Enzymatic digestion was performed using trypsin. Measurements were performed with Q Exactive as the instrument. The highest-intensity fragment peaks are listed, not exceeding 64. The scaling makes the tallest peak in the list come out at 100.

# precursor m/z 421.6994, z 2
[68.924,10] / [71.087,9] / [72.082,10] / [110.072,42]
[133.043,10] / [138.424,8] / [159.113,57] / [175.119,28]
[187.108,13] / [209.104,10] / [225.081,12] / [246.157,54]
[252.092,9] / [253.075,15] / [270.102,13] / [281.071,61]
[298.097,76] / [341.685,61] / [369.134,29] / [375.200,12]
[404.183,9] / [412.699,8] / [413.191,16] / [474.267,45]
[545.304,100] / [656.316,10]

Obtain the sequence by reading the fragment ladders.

The precursor m/z of 421.6994 at charge 2+ translates to a neutral mass of 841.384 Da.

In the y series, reading runs from the C-terminus and begins at water plus a proton (19.018):
y1 175.119: +156.101 = R
y2 246.157: +71.038 = A
y3 375.200: +129.043 = E
y4 474.267: +99.067 = V
y5 545.304: +71.037 = A
Remainder from the last y ion to MH+: 297.09 = a gap that could be C(+57.02) + H

From the N-terminus, the b series, with one proton (1.007) as its origin:
b2 298.097: +297.090 = a gap that could be C(+57.02) + H
b3 369.134: +71.037 = A

These steps get as far as [gap 297.090]AVEAR, leaving the gaps open.

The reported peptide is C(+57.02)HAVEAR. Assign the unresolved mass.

The gap of 297.090 is C(+57.02)H, calculated 297.090.
Its calculated mass is 841.386 Da, and the precursor gives 841.384.

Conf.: 0.99
Identified fragments:
72.082,imm V
110.072,imm H
133.043,a1
175.119,y1
209.104,int(HA)
246.157,y2
270.102,a2
298.097,b2
341.685,y6++
369.134,b3
375.200,y3
412.699,prec-H2O++
413.191,prec-NH3++
474.267,y4
545.304,y5